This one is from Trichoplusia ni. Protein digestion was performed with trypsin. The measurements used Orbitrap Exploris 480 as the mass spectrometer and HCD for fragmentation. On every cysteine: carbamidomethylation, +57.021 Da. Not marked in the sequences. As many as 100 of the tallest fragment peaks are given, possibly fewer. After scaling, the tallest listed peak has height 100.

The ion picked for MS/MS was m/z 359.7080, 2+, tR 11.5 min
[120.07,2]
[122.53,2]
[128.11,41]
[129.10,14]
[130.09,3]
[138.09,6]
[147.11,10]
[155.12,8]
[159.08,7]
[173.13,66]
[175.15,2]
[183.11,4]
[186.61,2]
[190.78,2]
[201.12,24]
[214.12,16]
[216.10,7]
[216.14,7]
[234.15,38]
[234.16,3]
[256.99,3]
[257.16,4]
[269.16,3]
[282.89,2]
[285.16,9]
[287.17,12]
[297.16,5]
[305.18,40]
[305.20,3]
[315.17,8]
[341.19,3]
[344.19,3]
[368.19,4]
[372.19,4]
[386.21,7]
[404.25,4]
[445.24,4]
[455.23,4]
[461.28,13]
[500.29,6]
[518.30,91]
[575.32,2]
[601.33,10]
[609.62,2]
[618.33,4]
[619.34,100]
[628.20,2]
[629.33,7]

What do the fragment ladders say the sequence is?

At charge 2+, a precursor m/z of 359.7080 gives a neutral mass of 717.401 Da.

y series, read from the C-terminus, beginning at water plus a proton (19.018):
y1 147.11: +128.09 = K
y2 234.15: +87.04 = S
y3 305.18: +71.03 = A
y4 404.25: +99.07 = V
y5 461.28: +57.03 = G
y6 518.30: +57.02 = G
y7 619.34: +101.04 = T
Remaining mass between the last y ion and MH+: 99.07 = V

Reading the b ions from the N-terminus, with a proton (1.007) as the start:
b2 201.12: +200.11 = a gap that could be L/I + S, or T + V
b(n) 315.17: +114.05 = maybe N, or G + G

VTGGVASK, calculated mass 717.402 Da, is the peptide that was matched.

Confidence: 99%
Ion assignments:
mz,ion
619.34,y7
518.30,y6
173.13,a2
305.18,y3
234.15,y2
201.12,b2
214.12,int(GGV)
129.10,y1-H2O
461.28,y5
287.17,y3-H2O
147.11,y1
601.33,y7-H2O
285.16,int(GGVA)
315.17,b4
216.10,int(TGG)
216.14,y2-H2O
159.08,int(TG)
500.29,y6-H2O
297.16,b4-H2O
404.25,y4
183.11,b2-H2O
130.09,y1-NH3